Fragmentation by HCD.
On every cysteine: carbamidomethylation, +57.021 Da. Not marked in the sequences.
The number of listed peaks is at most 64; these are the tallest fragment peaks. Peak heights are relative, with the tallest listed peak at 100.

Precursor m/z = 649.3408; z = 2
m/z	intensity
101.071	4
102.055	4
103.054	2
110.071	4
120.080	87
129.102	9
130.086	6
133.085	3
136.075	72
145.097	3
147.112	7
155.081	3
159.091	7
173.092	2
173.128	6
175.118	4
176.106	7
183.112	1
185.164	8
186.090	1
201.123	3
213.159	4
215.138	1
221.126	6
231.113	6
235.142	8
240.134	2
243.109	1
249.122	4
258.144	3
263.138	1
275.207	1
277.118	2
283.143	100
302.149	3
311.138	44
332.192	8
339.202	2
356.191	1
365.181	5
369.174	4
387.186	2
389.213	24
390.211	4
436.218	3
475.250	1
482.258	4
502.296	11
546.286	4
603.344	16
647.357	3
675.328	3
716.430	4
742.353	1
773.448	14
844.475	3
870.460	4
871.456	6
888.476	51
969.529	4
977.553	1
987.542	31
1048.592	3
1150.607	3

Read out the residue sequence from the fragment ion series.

The 2+ precursor at m/z 649.3408 corresponds to a neutral mass of 1296.667 Da.

Beginning at water plus a proton (19.018), read the y ions from the C-terminus:
y1 147.112: +128.094 = K
y3 332.192: +185.080 = a gap that fits A + N, or G + Q (order open)
y4 389.213: +57.021 = G
y5 502.296: +113.083 = L/I
y6 603.344: +101.048 = T
y7 716.430: +113.086 = L/I
y8 773.448: +57.018 = G
y9 888.476: +115.028 = a mass that would fit D
y10 987.542: +99.066 = V
y11 1150.607: +163.065 = Y
Step from the final y ion to the whole peptide (MH+): 147.07 = F

Together the steps give FYV[gap 115.028]GLTLG[gap 185.080]K, with each open stretch written as its mass. L stands for leucine or isoleucine, which have the same mass.

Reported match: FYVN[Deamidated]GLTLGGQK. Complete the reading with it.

115.028 = N[Deamidated] (calculated 115.027)
185.080 = GQ (calculated 185.080)
The whole peptide comes to 1296.671 Da, against 1296.667 measured.

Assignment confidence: 99%
Interpreted peaks: 101.07 imm. Q, 120.08 imm. F, 129.10 y1-H2O+, 130.09 y1-NH3+, 136.08 imm. Y, 147.11 y1+, 215.14 int LT, 235.14 int YV-CO, 243.11 int GGQ, 258.14 y2-NH3+, 263.14 int YV, 283.14 a2+, 311.14 b2+, 332.19 y3+, 356.19 int LGGQ, 387.19 int N[Deamidated]GLT, 389.21 y4+, 502.30 y5+, 603.34 y6+, 716.43 y7+, 773.45 y8+, 870.46 y9-H2O+, 871.46 y9-NH3+, 888.48 y9+, 969.53 y10-H2O+, 987.54 y10+, 1150.61 y11+